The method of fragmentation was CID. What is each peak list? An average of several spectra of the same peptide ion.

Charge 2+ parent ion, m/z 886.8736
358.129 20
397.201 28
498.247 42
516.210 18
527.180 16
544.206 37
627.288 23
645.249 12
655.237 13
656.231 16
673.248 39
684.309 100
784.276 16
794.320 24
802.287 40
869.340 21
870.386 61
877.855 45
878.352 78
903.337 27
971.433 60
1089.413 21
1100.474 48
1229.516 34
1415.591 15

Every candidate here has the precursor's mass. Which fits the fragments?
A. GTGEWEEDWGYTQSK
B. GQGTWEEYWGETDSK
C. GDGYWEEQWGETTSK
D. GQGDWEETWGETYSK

GQGDWEETWGETYSK, candidate D.

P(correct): 0.99
Ions assigned: {"358.129": "b4+", "397.201": "y3+", "498.247": "y4+", "516.210": "a5+", "527.180": "b5-NH3+", "544.206": "b5+", "627.288": "y5+", "645.249": "a6+", "655.237": "b6-H2O+", "673.248": "b6+", "684.309": "y6+", "784.276": "b7-H2O+", "794.320": "y13++", "802.287": "b7+", "870.386": "y7+", "877.855": "p-H2O++", "878.352": "p-NH3++", "903.337": "b8+", "971.433": "y8+", "1089.413": "b9+", "1100.474": "y9+", "1229.516": "y10+", "1415.591": "y11+"}